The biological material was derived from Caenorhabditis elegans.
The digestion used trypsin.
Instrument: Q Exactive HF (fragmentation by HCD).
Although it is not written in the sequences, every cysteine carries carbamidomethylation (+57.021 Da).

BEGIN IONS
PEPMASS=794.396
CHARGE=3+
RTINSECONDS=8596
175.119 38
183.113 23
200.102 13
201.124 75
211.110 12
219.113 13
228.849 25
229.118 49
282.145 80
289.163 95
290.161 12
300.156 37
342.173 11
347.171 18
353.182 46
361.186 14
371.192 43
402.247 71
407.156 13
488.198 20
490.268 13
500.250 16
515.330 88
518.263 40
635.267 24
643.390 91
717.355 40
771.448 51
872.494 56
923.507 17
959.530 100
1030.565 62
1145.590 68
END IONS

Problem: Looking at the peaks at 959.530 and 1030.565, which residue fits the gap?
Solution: Gap: 71.035 | Match: alanine (A) | Residue mass: 71.037

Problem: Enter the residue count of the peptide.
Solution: 22 residues in total.

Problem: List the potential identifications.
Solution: EVAAFAQFGSDLDASTQQLLNR
How sure: very strong

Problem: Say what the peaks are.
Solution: 959.530 -> y8+ | 289.163 -> y2+ | 643.390 -> y5+ | 515.330 -> y4+ | 282.145 -> b3-H2O+ | 201.124 -> a2+ | 402.247 -> y3+ | 1145.590 -> y10+ | 1030.565 -> y9+ | 872.494 -> y7+ | 771.448 -> y6+ | 229.118 -> b2+ | 353.182 -> b4-H2O+ | 371.192 -> b4+ | 717.355 -> b7+ | 518.263 -> b5+ | 175.119 -> y1+ | 300.156 -> b3+ | 347.171 -> internal FAQ | 500.250 -> b5-H2O+ | 361.186 -> internal AAFA | 407.156 -> internal FGSD | 200.102 -> internal AQ | 490.268 -> a5+ | 219.113 -> internal AF | 211.110 -> b2-H2O+

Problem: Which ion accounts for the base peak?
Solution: Peak at m/z 959.530, assigned y8+: the last 8 residues (STQQLLNR), charge 1+.

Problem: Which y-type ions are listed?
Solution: y1, y2, y3, y4, y5, y6, y7, y8, y9 and y10.

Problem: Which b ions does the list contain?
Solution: b2, b3, b4, b5 and b7.